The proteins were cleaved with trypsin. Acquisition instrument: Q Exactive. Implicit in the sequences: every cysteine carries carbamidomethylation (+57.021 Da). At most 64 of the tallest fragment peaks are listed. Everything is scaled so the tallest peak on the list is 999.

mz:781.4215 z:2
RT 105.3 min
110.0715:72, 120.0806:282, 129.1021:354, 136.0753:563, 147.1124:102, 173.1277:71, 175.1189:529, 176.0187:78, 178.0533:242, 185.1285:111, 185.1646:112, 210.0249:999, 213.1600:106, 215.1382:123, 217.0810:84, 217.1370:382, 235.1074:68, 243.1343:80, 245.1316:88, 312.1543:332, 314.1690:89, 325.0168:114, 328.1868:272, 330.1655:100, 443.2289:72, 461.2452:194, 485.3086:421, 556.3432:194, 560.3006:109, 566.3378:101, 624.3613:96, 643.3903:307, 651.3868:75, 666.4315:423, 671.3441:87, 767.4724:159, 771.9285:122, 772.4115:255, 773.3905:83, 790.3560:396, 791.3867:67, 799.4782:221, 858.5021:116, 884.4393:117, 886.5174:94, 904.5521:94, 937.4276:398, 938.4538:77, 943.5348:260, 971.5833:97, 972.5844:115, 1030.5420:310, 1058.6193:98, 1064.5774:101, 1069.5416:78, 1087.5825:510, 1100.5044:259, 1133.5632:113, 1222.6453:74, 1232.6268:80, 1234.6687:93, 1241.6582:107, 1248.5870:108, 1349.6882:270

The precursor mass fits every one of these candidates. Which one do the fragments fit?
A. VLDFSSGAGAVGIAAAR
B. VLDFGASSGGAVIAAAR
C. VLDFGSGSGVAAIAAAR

Candidate C: VLDFGSGSGVAAIAAAR. Matches among the b and y ions: 6 for A, 6 for B and 10 for C.

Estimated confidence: 99%
Explained peaks:
| m/z | ion |
|---|---|
| 175.1189 | y1 |
| 643.3903 | y7 |
| 799.4782 | y9 |
| 886.5174 | y10 |
| 943.5348 | y11 |
| 1087.5825 | y13 |
| 1234.6687 | y14 |
| 1349.6882 | y15 |
| 213.1600 | b2 |
| 328.1868 | b3 |
| 185.1646 | a2 |
| 772.4115 | parent-H2O 2+ |
| 120.0806 | F immonium |